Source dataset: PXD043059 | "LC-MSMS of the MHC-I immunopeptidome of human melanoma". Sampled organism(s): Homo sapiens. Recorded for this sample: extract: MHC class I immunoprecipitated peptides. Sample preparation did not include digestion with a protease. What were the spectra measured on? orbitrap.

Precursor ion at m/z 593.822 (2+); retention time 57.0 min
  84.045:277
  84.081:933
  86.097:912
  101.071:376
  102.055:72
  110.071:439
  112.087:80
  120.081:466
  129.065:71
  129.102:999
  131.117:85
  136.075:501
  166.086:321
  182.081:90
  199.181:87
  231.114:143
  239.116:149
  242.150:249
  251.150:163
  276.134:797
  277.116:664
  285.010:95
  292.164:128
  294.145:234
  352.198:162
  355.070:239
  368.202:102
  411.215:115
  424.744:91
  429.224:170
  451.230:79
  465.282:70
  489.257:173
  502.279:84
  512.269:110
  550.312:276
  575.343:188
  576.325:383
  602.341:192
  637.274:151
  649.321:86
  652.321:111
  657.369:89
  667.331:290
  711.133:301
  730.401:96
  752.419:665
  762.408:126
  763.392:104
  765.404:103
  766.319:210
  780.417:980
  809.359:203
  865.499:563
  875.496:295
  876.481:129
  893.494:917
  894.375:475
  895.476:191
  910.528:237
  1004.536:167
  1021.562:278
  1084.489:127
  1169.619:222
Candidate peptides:
1. KYHTHLLQF 99%
Mods: none
Calculated mass: 1185.6295 Da
Stretches of unproven order: K1-Y2
Fragment matches:
  84.045:277 = imm. Q-17
  84.081:933 = imm. K-17
  86.097:912 = imm. L/I
  101.071:376 = imm. Q
  102.055:72 = none
  110.071:439 = imm. H
  112.087:80 = none
  120.081:466 = imm. F
  129.065:71 = none
  129.102:999 = none
  131.117:85 = none
  136.075:501 = imm. Y
  166.086:321 = y1
  182.081:90 = none
  199.181:87 = none
  231.114:143 = none
  239.116:149 = none
  242.150:249 = LQ internal
  251.150:163 = HL internal
  276.134:797 = y2-18
  277.116:664 = y2-17
  285.010:95 = none
  292.164:128 = b2
  294.145:234 = y2
  352.198:162 = THL internal
  355.070:239 = none
  368.202:102 = none
  411.215:115 = b3-18
  424.744:91 = none
  429.224:170 = b3
  451.230:79 = none
  465.282:70 = THLL internal
  489.257:173 = HTHL internal
  502.279:84 = b8-18(2+)
  512.269:110 = none
  550.312:276 = none
  575.343:188 = none
  576.325:383 = none
  602.341:192 = none
  637.274:151 = none
  649.321:86 = b5-18
  652.321:111 = none
  657.369:89 = y5
  667.331:290 = b5
  711.133:301 = none
  730.401:96 = none
  752.419:665 = a6
  762.408:126 = b6-18
  763.392:104 = b6-17
  765.404:103 = none
  766.319:210 = none
  780.417:980 = b6
  809.359:203 = none
  865.499:563 = a7
  875.496:295 = b7-18
  876.481:129 = b7-17
  893.494:917 = b7
  894.375:475 = none
  895.476:191 = y7
  910.528:237 = none
  1004.536:167 = b8-17
  1021.562:278 = b8
  1084.489:127 = none
  1169.619:222 = none